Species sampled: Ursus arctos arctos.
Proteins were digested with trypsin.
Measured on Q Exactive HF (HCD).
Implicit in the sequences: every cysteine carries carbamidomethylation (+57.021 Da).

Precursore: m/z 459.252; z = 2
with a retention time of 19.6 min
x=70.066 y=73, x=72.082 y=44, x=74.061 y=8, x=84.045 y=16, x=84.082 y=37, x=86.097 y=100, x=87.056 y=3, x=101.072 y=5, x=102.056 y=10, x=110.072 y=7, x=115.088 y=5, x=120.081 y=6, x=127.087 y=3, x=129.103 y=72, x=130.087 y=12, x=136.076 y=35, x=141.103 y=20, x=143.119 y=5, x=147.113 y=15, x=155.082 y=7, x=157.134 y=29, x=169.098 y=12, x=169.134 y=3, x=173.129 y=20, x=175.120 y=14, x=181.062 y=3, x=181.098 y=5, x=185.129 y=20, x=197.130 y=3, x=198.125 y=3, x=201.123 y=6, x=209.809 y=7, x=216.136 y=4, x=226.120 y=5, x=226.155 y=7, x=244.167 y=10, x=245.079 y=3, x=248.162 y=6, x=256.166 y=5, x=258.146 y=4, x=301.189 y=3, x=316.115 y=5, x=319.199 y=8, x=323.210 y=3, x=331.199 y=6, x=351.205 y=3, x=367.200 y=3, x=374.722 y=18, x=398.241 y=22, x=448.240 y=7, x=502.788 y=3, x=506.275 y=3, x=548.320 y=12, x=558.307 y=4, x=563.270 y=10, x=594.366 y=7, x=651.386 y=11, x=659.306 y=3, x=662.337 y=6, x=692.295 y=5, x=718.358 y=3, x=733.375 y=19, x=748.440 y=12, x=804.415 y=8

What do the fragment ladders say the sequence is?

From precursor m/z 459.252 and charge 2+, the neutral mass comes to 916.489 Da.

y series, read from the C-terminus, beginning at water plus a proton (19.018):
y1 147.113: +128.095 = K
y2 248.162: +101.049 = T
y3 319.199: +71.037 = A
y4 448.240: +129.041 = E
y5 563.270: +115.030 = D
y6 662.337: +99.067 = V
y7 733.375: +71.038 = A
y8 804.415: +71.040 = A
Mass difference, last y ion to MH+: 113.08 = L/I

Reading from the N-terminal end, the b series starts at a proton (1.007):
b2 185.129: +184.122 = possibly A + L/I
b3 256.166: +71.037 = A

The matched sequence, LAAVDEATK, has a theoretical mass of 916.487 Da. The steps do not tell L from I, so the letters chosen there are not shown by the ladders.

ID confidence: 99%
Peaks accounted for: {"86.097": "immonium L/I", "129.103": "y1-H2O", "72.082": "immonium V", "84.082": "immonium K-NH3", "157.134": "a2", "185.129": "b2", "733.375": "y7", "84.045": "immonium E-H2O", "147.113": "y1", "130.087": "y1-NH3", "563.270": "y5", "102.056": "immonium E", "804.415": "y8", "74.061": "immonium T", "319.199": "y3", "448.240": "y4", "662.337": "y6", "248.162": "y2", "316.115": "internal DEA", "256.166": "b3", "301.189": "y3-H2O"}